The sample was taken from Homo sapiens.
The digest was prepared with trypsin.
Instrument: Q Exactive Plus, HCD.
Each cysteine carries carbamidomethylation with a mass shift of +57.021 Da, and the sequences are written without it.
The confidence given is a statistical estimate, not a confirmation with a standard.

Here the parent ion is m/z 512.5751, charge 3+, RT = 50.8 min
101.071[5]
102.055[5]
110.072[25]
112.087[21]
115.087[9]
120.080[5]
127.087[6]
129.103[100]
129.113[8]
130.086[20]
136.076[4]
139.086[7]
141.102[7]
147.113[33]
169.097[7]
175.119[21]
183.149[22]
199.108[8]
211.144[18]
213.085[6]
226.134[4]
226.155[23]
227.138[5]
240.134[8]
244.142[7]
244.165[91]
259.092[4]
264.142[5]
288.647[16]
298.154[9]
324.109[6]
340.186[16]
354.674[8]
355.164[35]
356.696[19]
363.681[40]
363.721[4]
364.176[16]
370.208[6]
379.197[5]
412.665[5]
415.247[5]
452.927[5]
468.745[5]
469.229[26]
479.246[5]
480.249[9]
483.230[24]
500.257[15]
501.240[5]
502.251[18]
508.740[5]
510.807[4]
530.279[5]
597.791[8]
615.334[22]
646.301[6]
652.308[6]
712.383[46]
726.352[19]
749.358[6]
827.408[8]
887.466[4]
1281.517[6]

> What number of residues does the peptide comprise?
Residue count: 12.

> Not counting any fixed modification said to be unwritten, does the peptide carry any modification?
Yes, record phosphorylation on S2.

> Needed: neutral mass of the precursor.
1534.703 Da [(m/z − 1.00728) × 3].

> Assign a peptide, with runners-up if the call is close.
RS[+79.9663]EQKDPLEEPK
Chance of being right: 99%

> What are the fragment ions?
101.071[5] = Q immonium
102.055[5] = E immonium
110.072[25] = unassigned
112.087[21] = R-NH3 immonium
115.087[9] = unassigned
120.080[5] = unassigned
127.087[6] = unassigned
129.103[100] = y1-H2O
129.113[8] = a1
130.086[20] = y1-NH3
136.076[4] = unassigned
139.086[7] = unassigned
141.102[7] = unassigned
147.113[33] = y1
169.097[7] = unassigned
175.119[21] = unassigned
183.149[22] = internal PL-CO
199.108[8] = unassigned
211.144[18] = internal PL
213.085[6] = internal DP
226.134[4] = unassigned
226.155[23] = y2-H2O
227.138[5] = y2-NH3
240.134[8] = unassigned
244.142[7] = unassigned
244.165[91] = y2
259.092[4] = internal EE
264.142[5] = unassigned
288.647[16] = unassigned
298.154[9] = unassigned
324.109[6] = b2
340.186[16] = internal PLE
354.674[8] = unassigned
355.164[35] = unassigned
356.696[19] = y6++
363.681[40] = b6-H3PO4++
363.721[4] = unassigned
364.176[16] = unassigned
370.208[6] = unassigned
379.197[5] = unassigned
412.665[5] = b6++
415.247[5] = unassigned
452.927[5] = unassigned
468.745[5] = b8-H3PO4++
469.229[26] = internal PLEE
479.246[5] = unassigned
480.249[9] = unassigned
483.230[24] = b4-H3PO4
500.257[15] = unassigned
501.240[5] = unassigned
502.251[18] = y4
508.740[5] = unassigned
510.807[4] = unassigned
530.279[5] = unassigned
597.791[8] = b10-H3PO4++
615.334[22] = y5
646.301[6] = unassigned
652.308[6] = unassigned
712.383[46] = y6
726.352[19] = b6-H3PO4
749.358[6] = unassigned
827.408[8] = y7
887.466[4] = unassigned
1281.517[6] = unassigned

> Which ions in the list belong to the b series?
b2 and b6.

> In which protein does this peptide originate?
Ubiquitin carboxyl-terminal hydrolase 42 (USP42, Q9H9J4), residues 1180 to 1191.

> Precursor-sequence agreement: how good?
theoretical_mz=512.5749; error=+0.4 ppm.